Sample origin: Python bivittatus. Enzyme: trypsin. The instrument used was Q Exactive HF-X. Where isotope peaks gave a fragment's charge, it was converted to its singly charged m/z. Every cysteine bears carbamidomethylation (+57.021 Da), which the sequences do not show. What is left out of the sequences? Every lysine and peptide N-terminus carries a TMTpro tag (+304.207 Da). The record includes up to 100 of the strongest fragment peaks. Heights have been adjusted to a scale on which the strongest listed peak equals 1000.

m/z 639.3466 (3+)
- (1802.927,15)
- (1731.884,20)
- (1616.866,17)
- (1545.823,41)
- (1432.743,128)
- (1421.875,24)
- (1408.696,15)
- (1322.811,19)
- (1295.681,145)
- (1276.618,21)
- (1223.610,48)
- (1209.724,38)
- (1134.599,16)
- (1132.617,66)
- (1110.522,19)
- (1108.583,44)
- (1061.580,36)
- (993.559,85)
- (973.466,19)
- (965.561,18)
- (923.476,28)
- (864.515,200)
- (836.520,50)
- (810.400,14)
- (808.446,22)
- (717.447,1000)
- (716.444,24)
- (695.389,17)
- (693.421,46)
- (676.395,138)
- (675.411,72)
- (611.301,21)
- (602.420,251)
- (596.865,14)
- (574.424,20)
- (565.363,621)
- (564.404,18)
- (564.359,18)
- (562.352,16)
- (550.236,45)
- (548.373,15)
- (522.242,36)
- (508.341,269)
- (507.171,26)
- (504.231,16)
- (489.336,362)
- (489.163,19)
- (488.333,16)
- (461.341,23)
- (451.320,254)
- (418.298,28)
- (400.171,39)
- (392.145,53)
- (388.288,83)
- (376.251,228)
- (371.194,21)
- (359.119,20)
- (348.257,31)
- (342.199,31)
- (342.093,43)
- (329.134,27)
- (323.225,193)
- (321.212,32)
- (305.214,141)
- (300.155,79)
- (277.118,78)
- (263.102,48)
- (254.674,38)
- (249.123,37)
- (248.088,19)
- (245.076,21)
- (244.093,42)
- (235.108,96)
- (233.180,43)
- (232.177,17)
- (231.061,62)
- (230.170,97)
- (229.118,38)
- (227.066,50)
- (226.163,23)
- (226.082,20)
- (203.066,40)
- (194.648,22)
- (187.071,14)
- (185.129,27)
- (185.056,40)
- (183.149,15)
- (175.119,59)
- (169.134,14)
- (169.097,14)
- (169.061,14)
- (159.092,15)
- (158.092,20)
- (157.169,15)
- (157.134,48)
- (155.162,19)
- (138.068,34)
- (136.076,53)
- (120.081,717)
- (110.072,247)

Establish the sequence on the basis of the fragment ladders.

The precursor is at m/z 639.3466, its charge is 3+, and its neutral mass is 1915.018 Da.

y ladder (C-terminus first), start = water + proton (19.018):
y1 451.320: +432.302 = K(+304.21)
y2 508.341: +57.021 = G
y3 565.363: +57.022 = G
y4 693.421: +128.058 = Q
y5 808.446: +115.025 = D
y6 923.476: +115.030 = D
MH+ - last y ion: 992.55 = a gap (residues unknown)

Starting from a proton (1.007), the b series reads from the N-terminus:
b1 376.251: +375.244 = A with the terminal +304.21
b2 489.336: +113.085 = L/I
b3 602.420: +113.084 = L/I
b4 717.447: +115.027 = D
b5 864.515: +147.068 = F
b6 993.559: +129.044 = E
b7 1108.583: +115.024 = D
b8 1223.610: +115.027 = D
b10 1408.696: +185.086 = a gap that could be A + N, or G + Q
(MH+ - H2O) less the final b ion: 489.32 = a gap that could be G + K(+304.21)

The spectrum matches ALLDFEDDQGGK, whose calculated mass is 1915.018 Da. The mass differences alone cannot distinguish L from I.

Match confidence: confident
Ions assigned: 120.081 is imm F, 203.066 is int DD-CO, 226.163 is y1 2+, 227.066 is int ED-H2O, 229.118 is int LD, 231.061 is int DD, 235.108 is int DF-CO, 244.093 is int DQ, 245.076 is int ED, 249.123 is int FE-CO, 254.674 is y2 2+, 263.102 is int DF, 277.118 is int FE, 305.214 is cleaved tag, 348.257 is a1, 359.119 is int DDQ, 376.251 is b1, 392.145 is int DFE, 451.320 is y1, 461.341 is a2, 489.336 is b2, 507.171 is int DFED, 508.341 is y2, 565.363 is y3, 574.424 is a3, 602.420 is b3, 675.411 is y4-H2O, 676.395 is y4-NH3, 693.421 is y4, 717.447 is b4, 808.446 is y5, 836.520 is a5, 864.515 is b5, 923.476 is y6, 965.561 is a6, 993.559 is b6, 1108.583 is b7, 1223.610 is b8, 1408.696 is b10